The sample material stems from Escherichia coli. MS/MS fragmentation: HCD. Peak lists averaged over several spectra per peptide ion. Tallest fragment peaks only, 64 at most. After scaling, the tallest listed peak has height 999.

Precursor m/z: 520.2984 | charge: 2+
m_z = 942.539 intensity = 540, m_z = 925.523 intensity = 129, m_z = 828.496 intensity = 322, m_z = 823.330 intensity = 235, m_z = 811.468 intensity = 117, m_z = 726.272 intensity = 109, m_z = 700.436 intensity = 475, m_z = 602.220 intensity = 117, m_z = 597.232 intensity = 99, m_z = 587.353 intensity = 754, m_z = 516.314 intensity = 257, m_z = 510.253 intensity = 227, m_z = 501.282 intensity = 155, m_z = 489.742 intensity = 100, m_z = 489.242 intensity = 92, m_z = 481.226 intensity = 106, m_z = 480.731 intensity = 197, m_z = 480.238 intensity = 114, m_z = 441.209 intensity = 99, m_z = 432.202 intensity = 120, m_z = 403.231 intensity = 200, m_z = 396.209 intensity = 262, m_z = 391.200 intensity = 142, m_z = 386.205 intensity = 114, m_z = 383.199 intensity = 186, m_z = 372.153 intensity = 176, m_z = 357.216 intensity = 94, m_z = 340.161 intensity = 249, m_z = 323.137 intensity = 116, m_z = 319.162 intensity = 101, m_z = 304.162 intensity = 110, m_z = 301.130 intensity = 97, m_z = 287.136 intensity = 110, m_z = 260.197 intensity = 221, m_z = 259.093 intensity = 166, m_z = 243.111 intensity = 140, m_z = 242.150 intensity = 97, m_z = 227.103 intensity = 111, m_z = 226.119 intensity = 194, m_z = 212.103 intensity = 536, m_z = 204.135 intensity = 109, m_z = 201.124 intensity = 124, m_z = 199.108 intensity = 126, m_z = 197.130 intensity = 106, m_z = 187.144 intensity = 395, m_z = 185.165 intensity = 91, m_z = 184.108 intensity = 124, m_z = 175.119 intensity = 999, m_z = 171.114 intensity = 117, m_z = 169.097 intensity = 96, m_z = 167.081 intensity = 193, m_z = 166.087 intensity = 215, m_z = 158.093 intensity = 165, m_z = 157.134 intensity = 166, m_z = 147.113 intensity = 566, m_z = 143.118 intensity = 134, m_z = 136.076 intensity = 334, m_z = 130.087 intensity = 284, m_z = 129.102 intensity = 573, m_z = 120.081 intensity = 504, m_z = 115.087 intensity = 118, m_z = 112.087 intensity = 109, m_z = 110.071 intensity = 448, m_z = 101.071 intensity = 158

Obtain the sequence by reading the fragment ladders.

Precursor: m/z 520.2984; charge: 2+; neutral mass: 1038.582 Da.

y ladder from the C-terminus, baseline water + proton = 19.018:
y1 175.119: +156.101 = R
y2 304.162: +129.043 = E
y3 403.231: +99.069 = V
y4 516.314: +113.083 = L/I
y5 587.353: +71.039 = A
y6 700.436: +113.083 = L/I
y7 828.496: +128.060 = Q
y8 942.539: +114.043 = N
Mass difference, last y ion to MH+: 97.05 = P

b-ion series, N-terminus onward, starting at 1.007 (a proton):
b2 212.103: +211.096 = a gap consistent with N + P
b3 340.161: +128.058 = Q

The sequence assigned to this spectrum is PNQLAIVER, and its computed mass is 1038.582 Da. The mass differences alone cannot distinguish L from I.

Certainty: very strong, 99%
Assignments: 101.07 is immonium Q, 112.09 is immonium R-NH3, 158.09 is y1-NH3, 175.12 is y1, 184.11 is a2, 212.10 is b2, 287.14 is y2-NH3, 304.16 is y2, 323.14 is b3-NH3, 340.16 is b3, 386.21 is y3-NH3, 403.23 is y3, 516.31 is y4, 587.35 is y5, 700.44 is y6, 811.47 is y7-NH3, 828.50 is y7, 942.54 is y8